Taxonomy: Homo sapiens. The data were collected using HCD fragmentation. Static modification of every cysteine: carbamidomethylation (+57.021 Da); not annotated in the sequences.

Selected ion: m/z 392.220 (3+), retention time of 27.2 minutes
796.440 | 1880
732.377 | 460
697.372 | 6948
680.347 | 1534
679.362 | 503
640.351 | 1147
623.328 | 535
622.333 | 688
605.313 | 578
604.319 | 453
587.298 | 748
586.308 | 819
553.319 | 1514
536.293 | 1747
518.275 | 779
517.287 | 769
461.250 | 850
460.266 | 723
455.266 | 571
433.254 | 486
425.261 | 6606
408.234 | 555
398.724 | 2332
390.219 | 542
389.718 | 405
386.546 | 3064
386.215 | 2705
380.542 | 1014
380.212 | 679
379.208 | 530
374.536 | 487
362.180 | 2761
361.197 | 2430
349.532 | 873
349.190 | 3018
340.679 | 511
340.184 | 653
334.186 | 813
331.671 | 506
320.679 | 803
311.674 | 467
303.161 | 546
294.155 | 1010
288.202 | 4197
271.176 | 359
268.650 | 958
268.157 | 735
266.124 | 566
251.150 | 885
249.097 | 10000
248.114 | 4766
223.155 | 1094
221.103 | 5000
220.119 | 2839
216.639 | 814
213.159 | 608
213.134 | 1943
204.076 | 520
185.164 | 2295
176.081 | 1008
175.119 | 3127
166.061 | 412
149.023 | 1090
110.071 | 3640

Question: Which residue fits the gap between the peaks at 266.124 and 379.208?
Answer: The residue mass of leucine or isoleucine (L/I) is 113.084, which matches the gap of 113.084.

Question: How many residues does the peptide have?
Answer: It contains 10 residues.

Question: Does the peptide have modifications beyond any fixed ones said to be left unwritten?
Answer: The answer is no.

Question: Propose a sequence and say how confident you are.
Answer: {"QHIVGSQHIR": "99%"}

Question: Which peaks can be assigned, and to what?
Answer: 175.119 is y(1), 288.202 is y(2), 425.261 is y(3), 213.134 is y(3)++, 553.319 is y(4), 640.351 is y(5), 320.679 is y(5)++, 697.372 is y(6), 349.190 is y(6)++, 796.440 is y(7), 398.724 is y(7)++, 455.266 is y(8)++, 349.532 is y(9)+++, 266.124 is b(2), 379.208 is b(3), 622.333 is b(6), 271.176 is y(2)-NH3, 408.234 is y(3)-NH3, 536.293 is y(4)-NH3, 268.650 is y(4)-NH3++, 623.328 is y(5)-NH3, 679.362 is y(6)-H2O, 680.347 is y(6)-NH3, 340.184 is y(6)-H2O++, 340.679 is y(6)-NH3++, 389.718 is y(7)-H2O++, 248.114 is b(2)-H2O, 249.097 is b(2)-NH3, 361.197 is b(3)-H2O, 362.180 is b(3)-NH3, 460.266 is b(4)-H2O, 461.250 is b(4)-NH3, 517.287 is b(5)-H2O, 518.275 is b(5)-NH3, 604.319 is b(6)-H2O, 732.377 is b(7)-H2O, 386.215 is parent-H2O+++, 386.546 is parent-NH3+++, 185.164 is internal-IV-CO, 213.159 is internal-IV, 223.155 is internal-HI-CO, 251.150 is internal-HI, 110.071 is immonium H